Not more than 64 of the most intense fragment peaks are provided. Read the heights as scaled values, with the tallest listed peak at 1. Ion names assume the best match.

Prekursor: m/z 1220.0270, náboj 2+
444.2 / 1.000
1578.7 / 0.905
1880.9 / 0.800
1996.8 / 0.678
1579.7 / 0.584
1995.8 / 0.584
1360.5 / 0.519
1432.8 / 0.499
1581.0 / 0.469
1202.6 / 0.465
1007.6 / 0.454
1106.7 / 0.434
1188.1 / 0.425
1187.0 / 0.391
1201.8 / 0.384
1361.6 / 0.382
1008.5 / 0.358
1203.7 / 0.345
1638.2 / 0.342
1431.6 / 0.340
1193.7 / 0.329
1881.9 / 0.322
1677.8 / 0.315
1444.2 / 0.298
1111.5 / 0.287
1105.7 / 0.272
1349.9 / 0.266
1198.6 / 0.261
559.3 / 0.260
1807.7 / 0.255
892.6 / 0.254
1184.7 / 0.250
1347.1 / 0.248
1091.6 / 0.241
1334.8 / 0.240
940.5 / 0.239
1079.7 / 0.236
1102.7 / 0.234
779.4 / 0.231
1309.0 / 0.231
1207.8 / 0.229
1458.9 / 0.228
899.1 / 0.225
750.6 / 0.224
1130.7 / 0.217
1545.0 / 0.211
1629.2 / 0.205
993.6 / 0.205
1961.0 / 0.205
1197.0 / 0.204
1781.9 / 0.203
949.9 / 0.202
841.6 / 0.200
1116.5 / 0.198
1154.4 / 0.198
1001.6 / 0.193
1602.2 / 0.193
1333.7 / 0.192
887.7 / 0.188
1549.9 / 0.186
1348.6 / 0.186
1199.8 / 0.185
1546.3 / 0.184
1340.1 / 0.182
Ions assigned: y4 (444.2), y5 +D (559.3), y9 (1001.6), y10 +D (1116.5), y12 +ED (1360.5), y13 +A (1431.6), y14 +F (1578.7), y15 +V (1677.8), b10 (1079.7), b16 (1781.9), b17 +V (1880.9), b18 +D (1995.8), y12 isotope (1361.6), y14 isotope (1579.7), b17 isotope (1881.9), b18 isotope (1996.8)
Call: EFDAAVEVFAEDDDDIVDPGDR, 0.90
PTMs: none | Calculated monoisotopic mass: 2438.0398 Da | Precursor error: -0.1 ppm | Matched intensity: 37% | Bond coverage: 9 of 21 | Taxon: Haloferax volcanii

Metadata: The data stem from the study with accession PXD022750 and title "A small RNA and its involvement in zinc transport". Organism: Haloferax volcanii. The sample: strain: H66; genotype: wild type; material: cells; extract: cytosolic fraction; medium: Hv-Ca medium with uracil; time: exponential phase (OD650 0.6-0.74). The digestion used trypsin. Acquisition: CID on LTQ Orbitrap Velos. Fragment masses are of low resolution, good to about 0.5 m/z.